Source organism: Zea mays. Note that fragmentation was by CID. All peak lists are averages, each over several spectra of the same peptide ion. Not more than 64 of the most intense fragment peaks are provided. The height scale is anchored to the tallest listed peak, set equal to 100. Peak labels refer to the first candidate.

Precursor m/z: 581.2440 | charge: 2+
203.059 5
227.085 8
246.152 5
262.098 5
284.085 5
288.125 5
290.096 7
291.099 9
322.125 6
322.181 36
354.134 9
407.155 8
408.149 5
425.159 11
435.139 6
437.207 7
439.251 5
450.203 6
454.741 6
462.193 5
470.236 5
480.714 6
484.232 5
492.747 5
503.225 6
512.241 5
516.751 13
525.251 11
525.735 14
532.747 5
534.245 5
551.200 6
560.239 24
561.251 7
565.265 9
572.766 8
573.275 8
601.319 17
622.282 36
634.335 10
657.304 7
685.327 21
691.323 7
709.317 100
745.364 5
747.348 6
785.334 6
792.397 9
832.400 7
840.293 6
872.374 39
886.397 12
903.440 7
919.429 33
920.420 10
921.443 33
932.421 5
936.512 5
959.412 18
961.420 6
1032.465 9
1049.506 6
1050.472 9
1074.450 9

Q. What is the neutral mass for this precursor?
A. In daltons, 1160.473, from (m/z − 1.00728) × 2.

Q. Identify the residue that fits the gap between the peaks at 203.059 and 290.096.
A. The gap comes to 87.037. The residue that fits is serine (S), residue mass 87.032.

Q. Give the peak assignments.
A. y2 at 322.181 | y3 at 437.207 | y4 at 565.265 | y5 at 622.282 | y6 at 709.317 | y7 at 872.374 | y8 at 959.412 | y9 at 1074.450 | b2 at 203.059 | b3 at 290.096 | b8 at 840.293 | y6-H2O at 691.323 | b4-H2O at 435.139 | a3 at 262.098

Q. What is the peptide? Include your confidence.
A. SN(deam)SYSGQDFR (0.99)

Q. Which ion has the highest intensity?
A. It is y6 at m/z 709.317: the last 6 residues (SGQDFR), charge 1+.

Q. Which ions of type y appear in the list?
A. y2, y3, y4, y5, y6, y7, y8 and y9.